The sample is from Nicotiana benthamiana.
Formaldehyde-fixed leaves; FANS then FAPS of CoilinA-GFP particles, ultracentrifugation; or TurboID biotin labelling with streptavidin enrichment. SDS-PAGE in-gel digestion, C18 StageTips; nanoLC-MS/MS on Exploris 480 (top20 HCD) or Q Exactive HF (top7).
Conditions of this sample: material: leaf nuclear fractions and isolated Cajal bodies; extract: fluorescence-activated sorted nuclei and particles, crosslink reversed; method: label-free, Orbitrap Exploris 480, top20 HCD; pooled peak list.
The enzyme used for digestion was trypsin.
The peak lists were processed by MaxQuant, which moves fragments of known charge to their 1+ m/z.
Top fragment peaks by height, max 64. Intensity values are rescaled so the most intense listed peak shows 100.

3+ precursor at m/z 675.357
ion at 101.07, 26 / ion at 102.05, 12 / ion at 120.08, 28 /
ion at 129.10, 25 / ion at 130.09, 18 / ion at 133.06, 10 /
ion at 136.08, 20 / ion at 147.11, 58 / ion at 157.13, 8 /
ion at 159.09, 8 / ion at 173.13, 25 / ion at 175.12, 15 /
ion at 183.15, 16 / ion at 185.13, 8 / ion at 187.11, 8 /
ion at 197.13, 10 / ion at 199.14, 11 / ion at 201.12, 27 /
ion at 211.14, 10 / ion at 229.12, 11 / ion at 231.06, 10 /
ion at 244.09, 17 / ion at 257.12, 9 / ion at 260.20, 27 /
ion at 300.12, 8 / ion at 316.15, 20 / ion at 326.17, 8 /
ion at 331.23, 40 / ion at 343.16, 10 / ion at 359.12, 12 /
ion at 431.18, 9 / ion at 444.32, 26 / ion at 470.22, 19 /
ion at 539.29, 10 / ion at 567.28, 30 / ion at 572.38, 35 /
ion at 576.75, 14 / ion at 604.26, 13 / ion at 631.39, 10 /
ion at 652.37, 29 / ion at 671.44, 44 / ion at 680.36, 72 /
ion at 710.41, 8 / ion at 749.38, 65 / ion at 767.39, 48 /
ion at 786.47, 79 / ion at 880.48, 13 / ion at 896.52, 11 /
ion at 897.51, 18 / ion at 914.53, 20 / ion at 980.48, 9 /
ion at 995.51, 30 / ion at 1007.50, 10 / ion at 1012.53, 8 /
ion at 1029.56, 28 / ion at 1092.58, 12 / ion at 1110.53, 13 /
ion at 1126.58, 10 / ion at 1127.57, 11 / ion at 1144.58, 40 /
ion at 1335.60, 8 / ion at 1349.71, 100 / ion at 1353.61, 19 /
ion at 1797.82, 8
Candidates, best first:
- LPDSGPISLDDQDVQIALK 0.85
- PLDSGPISLDDQDVQIALK 0.15
Mods: none
Molecular formula: C88H146N22O32
Share of listed intensity explained: 77%
Backbone bonds with an ion: 16 of 18
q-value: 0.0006
Precursor neutral mass: 2023.049 Da
Order not fixed by the main ion series: L1-P2, S4-G5
Fragment matches under the best match: 101.07 -> imm Q; 129.10 -> y1-18; 130.09 -> y1-17; 147.11 -> y1; 157.13 -> int IA-28; 173.13 -> int IS-28; 183.15 -> a2; 185.13 -> int IA; 201.12 -> int IS; 211.14 -> b2; 229.12 -> int LD; 231.06 -> int DD; 244.09 -> int DQ; 260.20 -> y2; 300.12 -> int PDS; 316.15 -> int SLD; 326.17 -> b3; 331.23 -> y3; 343.16 -> int QDV; 359.12 -> int DDQ; 431.18 -> int SLDD; 444.32 -> y4; 470.22 -> b5; 539.29 -> a6; 567.28 -> b6; 572.38 -> y5; 652.37 -> a7; 671.44 -> y6; 680.36 -> b7; 749.38 -> b8-18; 767.39 -> b8; 786.47 -> y7; 880.48 -> b9; 896.52 -> y8-18; 897.51 -> y8-17; 914.53 -> y8; 995.51 -> b10; 1012.53 -> y9-17; 1029.56 -> y9; 1110.53 -> b11; 1126.58 -> y10-18; 1144.58 -> y10; 1335.60 -> b13-18; 1353.61 -> b13